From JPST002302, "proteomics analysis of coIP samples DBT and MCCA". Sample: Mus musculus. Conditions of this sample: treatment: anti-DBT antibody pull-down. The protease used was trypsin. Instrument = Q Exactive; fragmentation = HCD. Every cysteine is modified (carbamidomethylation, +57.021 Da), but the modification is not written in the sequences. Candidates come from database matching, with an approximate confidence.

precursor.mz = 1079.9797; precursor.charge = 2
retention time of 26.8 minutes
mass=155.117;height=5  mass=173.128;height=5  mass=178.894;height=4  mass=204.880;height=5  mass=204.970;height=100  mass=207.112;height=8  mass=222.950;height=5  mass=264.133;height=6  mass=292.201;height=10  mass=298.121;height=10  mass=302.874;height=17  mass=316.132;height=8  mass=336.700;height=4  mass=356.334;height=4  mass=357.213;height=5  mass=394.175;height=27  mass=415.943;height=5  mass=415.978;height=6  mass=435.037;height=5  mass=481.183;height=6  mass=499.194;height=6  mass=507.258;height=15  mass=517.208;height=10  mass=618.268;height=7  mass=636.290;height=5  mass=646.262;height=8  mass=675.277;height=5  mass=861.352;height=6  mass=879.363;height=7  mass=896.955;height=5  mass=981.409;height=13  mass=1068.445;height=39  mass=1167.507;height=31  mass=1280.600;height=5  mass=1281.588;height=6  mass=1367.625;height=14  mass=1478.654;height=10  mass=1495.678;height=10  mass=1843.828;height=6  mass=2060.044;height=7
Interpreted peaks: 298.121 (b(2)-H2O); 316.132 (b(2)); 357.213 (int IVSG); 394.175 (y(3)); 499.194 (b(5)-H2O); 507.258 (y(4)); 517.208 (b(5)); 646.262 (b(6)-H2O); 861.352 (b(8)-H2O); 879.363 (b(8)); 981.409 (y(8)); 1068.445 (y(9)); 1167.507 (y(10)); 1280.600 (y(11)); 1367.625 (y(12)); 1478.654 (y(13)-NH3); 1495.678 (y(13)); 1843.828 (y(17))
Proposed peptide: (ac)-LCGSGFQSIVSGCQEICSK - likely
Precursor neutral mass: 2157.945 Da